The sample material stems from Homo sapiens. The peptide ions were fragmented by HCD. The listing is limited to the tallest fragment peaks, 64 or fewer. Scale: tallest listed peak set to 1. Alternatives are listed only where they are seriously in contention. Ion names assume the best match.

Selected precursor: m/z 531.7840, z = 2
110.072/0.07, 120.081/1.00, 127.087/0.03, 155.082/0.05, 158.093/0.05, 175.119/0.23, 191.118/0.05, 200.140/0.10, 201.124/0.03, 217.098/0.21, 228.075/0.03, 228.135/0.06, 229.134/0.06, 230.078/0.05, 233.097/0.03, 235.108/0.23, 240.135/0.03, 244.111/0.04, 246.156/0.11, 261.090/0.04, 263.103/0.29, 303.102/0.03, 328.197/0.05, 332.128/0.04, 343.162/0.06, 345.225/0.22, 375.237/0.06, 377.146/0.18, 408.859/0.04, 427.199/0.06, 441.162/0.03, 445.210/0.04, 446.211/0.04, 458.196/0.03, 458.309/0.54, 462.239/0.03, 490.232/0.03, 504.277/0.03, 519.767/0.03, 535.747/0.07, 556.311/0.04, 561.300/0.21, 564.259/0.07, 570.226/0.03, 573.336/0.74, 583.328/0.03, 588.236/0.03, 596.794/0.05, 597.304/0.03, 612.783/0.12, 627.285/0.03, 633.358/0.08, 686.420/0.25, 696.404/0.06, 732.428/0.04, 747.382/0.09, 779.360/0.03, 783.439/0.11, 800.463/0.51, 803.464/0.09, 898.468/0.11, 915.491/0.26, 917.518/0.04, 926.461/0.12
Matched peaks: 175.119 = y1 +R, 246.156 = y2 +A, 345.225 = y3 +V, 458.309 = y4 +I, 573.336 = y5 +D, 686.420 = y6 +L, 800.463 = y7 +N, 915.491 = y8 +D, 263.103 = b2 +FD, 377.146 = b3 +N, 490.232 = b4 +L, 158.093 = y1-17, 328.197 = y3-17, 556.311 = y5-17, 783.439 = y7-17, 898.468 = y8-17, 588.236 = b5-17, 235.108 = a2, 462.239 = a4, 200.140 = int. NL-28, 228.135 = int. NL, 230.078 = int. DN, 343.162 = int. DNL, 120.081 = F immonium
Interpretation: FDNLDIVAR (confidence 0.99)
PTMs: none; Theoretical neutral mass: 1061.5506 Da; Precursor mass error: +2.7 ppm; Share of listed intensity explained: 70%; Backbone bonds with an ion: 8 of 8; Measured neutral mass: 1061.553 Da